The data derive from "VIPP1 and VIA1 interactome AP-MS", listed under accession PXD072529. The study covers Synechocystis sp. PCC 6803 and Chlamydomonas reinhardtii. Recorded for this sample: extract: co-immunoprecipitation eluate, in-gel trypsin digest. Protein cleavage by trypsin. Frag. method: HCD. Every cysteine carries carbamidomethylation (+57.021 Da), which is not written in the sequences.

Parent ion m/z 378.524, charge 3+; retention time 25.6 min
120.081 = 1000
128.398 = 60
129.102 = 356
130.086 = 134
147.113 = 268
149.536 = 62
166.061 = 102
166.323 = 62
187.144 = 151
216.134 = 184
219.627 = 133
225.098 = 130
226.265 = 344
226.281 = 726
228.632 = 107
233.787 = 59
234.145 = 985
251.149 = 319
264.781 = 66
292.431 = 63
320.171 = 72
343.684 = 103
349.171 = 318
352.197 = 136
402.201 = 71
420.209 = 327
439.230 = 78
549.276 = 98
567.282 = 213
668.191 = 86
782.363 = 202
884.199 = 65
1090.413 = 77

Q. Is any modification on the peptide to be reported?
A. No, there is none to report.

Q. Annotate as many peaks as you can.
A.
147.113 y1
234.145 y2
349.171 y3
420.209 y4
782.363 y7
352.197 b3
439.230 b4
567.282 b5
129.102 y1-H2O
130.086 y1-NH3
216.134 y2-H2O
402.201 y4-H2O
549.276 b5-H2O
187.144 a2
225.098 int HS
251.149 int LH
120.081 imm(F)

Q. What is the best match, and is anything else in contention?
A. TLHSQFADSK
Certainty: 99%

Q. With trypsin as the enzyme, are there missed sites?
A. No.

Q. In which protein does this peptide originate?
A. 3-hydroxybutyryl-CoA dehydrogenase (CHLRE_12g534350v5, A0A2K3D509, Chlamydomonas reinhardtii), residues 247 to 256.